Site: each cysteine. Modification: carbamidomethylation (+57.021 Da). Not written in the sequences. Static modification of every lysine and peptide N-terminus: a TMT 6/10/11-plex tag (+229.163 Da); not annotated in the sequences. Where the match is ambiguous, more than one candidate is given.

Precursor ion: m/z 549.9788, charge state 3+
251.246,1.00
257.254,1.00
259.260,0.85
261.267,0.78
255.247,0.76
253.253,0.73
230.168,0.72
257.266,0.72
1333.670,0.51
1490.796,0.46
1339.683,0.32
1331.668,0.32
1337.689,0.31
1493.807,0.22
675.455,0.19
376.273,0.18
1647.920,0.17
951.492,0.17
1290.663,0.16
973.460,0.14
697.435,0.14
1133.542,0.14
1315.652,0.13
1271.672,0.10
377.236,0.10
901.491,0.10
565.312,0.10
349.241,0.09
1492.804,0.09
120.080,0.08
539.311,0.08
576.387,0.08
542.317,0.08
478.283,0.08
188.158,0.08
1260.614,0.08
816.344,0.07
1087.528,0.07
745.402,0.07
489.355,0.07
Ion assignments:
| m/z | ion |
|---|---|
| 120.080 | Imm-F |
| 230.168 | tag ion |
| 349.241 | a1 |
| 376.273 | y1 |
| 377.236 | b1 |
| 478.283 | b2 |
| 489.355 | y2 |
| 565.312 | b3 |
| 576.387 | y3 |
| 675.455 | y4 |
| 1647.920 | precursor |
Top hit: FTSLTGDVSLK + a sodium ion in place of a proton (+21.982 Da) (site open)
Chance of being right: 0.40
Observed mass: 1646.915 Da

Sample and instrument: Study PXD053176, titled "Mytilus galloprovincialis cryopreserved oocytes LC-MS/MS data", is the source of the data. The sample derives from Mytilus galloprovincialis. Conditions of this sample: material: oocytes; multiplexed conditions: seawater control, DMSO 1.5 M, ethylene glycol 1.5 M, each cryoprotectant with flash freezing or monitored slow freezing; fraction: 7. Proteolysis: trypsin. The mass spectrometer used for acquisition was LTQ Orbitrap Elite.